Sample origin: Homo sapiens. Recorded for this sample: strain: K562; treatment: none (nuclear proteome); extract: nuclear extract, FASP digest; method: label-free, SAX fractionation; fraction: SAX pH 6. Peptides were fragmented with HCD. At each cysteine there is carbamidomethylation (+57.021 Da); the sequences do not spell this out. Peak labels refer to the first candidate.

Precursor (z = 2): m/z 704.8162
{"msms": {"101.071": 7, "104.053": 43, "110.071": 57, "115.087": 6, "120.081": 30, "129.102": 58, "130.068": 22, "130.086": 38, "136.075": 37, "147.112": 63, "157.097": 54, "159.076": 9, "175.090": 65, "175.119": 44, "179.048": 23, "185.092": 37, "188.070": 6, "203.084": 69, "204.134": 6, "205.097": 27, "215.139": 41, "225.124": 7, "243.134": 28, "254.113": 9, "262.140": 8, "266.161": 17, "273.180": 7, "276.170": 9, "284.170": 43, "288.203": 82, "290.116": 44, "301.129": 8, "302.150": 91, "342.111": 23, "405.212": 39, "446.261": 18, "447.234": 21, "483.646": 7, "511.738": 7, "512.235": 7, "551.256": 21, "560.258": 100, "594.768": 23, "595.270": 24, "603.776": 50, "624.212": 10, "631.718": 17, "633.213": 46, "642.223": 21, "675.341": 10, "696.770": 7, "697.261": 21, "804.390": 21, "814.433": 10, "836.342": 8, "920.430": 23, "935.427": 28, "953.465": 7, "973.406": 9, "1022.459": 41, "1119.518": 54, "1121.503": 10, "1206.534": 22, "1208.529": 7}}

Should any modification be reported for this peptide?
No.

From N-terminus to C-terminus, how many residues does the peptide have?
The peptide is 12 residues long.

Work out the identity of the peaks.
y1 at 147.112, y2 at 284.170, y3 at 447.234, y5 at 675.341, y6 at 804.390, y7 at 935.427, y8 at 1022.459, y8^2+ at 511.738, y9 at 1119.518, y9^2+ at 560.258, y10 at 1206.534, y10^2+ at 603.776, b2 at 203.084, b3 at 290.116, y1-H2O at 129.102, y1-NH3 at 130.086, y2-H2O at 266.161, y9-H2O^2+ at 551.256, y10-H2O^2+ at 594.768, a2 at 175.090, internal SP-CO at 157.097, internal AS at 159.076, internal SP at 185.092, internal YH at 301.129, imm M at 104.053, imm H at 110.071, imm Y at 136.075, y8^2+ M+1 at 512.235, y10-H2O^2+ M+1 at 595.270

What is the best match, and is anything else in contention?
MASPSMEDLYHK
ID confidence: 99%

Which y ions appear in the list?
y1, y2, y3, y5, y6, y7, y8, y9 and y10.

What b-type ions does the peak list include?
b2 and b3.